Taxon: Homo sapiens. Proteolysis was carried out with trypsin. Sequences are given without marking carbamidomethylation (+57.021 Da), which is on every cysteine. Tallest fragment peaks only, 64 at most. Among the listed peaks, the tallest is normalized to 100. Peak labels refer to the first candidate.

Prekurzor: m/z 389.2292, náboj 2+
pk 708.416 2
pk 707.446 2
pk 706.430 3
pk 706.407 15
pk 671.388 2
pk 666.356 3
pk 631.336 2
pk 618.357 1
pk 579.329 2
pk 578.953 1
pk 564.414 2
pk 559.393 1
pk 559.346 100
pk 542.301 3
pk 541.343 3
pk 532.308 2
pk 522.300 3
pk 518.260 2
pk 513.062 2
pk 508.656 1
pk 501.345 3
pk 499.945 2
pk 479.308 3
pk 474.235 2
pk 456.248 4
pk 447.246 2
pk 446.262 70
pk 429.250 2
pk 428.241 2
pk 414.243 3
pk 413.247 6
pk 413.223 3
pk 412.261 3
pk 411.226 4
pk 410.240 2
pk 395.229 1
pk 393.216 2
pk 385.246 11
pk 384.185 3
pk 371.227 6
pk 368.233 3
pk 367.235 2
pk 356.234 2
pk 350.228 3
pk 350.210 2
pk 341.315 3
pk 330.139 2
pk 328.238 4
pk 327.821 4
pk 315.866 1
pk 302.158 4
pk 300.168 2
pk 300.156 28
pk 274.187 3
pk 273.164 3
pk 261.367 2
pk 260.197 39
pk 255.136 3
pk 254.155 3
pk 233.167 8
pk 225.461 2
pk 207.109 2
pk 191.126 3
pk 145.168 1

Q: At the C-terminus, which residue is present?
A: Lysine, K.

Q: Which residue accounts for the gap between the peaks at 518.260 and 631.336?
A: Gap 113.076: leucine or isoleucine (L/I), residue mass 113.084.

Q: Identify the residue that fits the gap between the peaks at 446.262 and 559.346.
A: The observed gap, 113.084, agrees with the residue mass of leucine or isoleucine (L/I), 113.084.

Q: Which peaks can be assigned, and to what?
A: 260.197: y2+; 446.262: y4+; 559.346: y5+; 706.407: y6+; 518.260: b5+; 631.336: b6+; 371.227: y3-H2O+; 300.156: internal LGE

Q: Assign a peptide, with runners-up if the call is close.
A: AFLGELK, 0.98